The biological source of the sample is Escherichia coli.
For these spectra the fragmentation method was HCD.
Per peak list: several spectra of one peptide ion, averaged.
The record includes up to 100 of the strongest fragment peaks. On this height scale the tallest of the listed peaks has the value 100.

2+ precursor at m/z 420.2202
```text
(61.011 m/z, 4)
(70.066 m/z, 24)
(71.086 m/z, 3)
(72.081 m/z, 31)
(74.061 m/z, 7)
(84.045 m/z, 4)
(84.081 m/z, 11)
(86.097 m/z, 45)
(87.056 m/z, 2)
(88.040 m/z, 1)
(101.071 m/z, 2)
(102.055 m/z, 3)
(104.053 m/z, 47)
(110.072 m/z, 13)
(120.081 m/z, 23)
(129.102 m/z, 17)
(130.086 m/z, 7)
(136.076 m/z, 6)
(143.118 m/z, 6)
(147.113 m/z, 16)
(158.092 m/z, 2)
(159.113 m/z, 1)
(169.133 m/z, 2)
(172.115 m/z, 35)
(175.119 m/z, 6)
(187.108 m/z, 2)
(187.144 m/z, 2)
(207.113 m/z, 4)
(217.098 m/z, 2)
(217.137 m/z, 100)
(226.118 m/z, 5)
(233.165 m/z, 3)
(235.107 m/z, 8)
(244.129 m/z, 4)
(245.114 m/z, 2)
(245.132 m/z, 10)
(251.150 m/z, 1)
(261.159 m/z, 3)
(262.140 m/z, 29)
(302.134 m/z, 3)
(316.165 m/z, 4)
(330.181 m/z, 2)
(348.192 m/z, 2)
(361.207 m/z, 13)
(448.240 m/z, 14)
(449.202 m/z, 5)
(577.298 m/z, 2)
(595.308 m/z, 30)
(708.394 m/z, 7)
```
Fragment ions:
y1 +K: 147.113
y2 +D: 262.140
y3 +V: 361.207
y4 +S: 448.240
y5 +F: 595.308
y6 +I: 708.394
b2 +MI: 245.132
y1-H2O: 129.102
y1-NH3: 130.086
y2-H2O: 244.129
y2-NH3: 245.114
y5-H2O: 577.298
a2: 217.137
SV-CO internal: 159.113
SV internal: 187.108
FS-CO internal: 207.113
FS-H2O internal: 217.098
IF-CO internal: 233.165
FS internal: 235.107
IF internal: 261.159
SVD internal: 302.134
IFS-H2O internal: 330.181
IFS internal: 348.192
FSVD internal: 449.202
Imm-V: 72.081
Imm-K-NH3: 84.081
Imm-L/I: 86.097
Imm-D: 88.040
Imm-M: 104.053
Imm-F: 120.081
Sequence: MIFSVDK (high)
PTMs: none; Matched intensity: 77%; Residues whose order the peaks leave open: none